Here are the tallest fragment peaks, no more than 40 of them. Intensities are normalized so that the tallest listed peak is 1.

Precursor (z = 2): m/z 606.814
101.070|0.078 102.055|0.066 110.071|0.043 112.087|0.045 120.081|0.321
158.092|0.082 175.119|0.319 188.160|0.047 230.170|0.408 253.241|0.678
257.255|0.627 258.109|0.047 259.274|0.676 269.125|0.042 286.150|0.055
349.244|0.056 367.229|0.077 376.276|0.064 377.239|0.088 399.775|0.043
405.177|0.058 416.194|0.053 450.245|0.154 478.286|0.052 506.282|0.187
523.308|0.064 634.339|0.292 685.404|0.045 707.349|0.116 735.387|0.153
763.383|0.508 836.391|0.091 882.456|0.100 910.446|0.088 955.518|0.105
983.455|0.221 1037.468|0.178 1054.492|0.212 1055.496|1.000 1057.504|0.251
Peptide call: [TMT6plex]-FEQEFQR
Confidence: 0.99
Calculated monoisotopic mass: 1211.6138 Da
Intensity explained: 43%
Backbone bonds with an ion: 6 of 6
Species: Mytilus galloprovincialis
Order not shown by the fragments: none
Fragment assignments: {"175.119": "y1+", "450.245": "y3+", "707.349": "y5+", "836.391": "y6+", "377.239": "b1+", "506.282": "b2+", "634.339": "b3+", "763.383": "b4+", "910.446": "b5+", "158.092": "y1-NH3+", "286.150": "y2-NH3+", "349.244": "a1+", "478.286": "a2+", "735.387": "a4+", "882.456": "a5+", "405.177": "int. QEF", "101.070": "Q immonium", "102.055": "E immonium", "112.087": "R-NH3 immonium", "120.081": "F immonium", "230.170": "whole tag"}

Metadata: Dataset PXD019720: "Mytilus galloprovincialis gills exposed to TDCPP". Sample source (organism): Mytilus galloprovincialis. Mediterranean mussels were exposed for 7 and 28 days to seawater (control), an acetone solvent control, or 10 µg/L of the flame retardant TDCPP, and their gill proteomes were compared. Gill protein pools from the six treatments were labelled with TMT 6-plex, with one pool per treatment in each of three multiplexed experiments. Each experiment was split into eight high-pH reversed-phase fractions. Recorded for this sample: run type: fraction series; material: gills; mixed conditions: control, solvent control (acetone) and TDCPP 10 µg/L at 7 and 28 days; extract: high pH reversed-phase peptide fraction; fraction: fraction 3. The digest was prepared with trypsin. The instrument was LTQ Orbitrap Elite.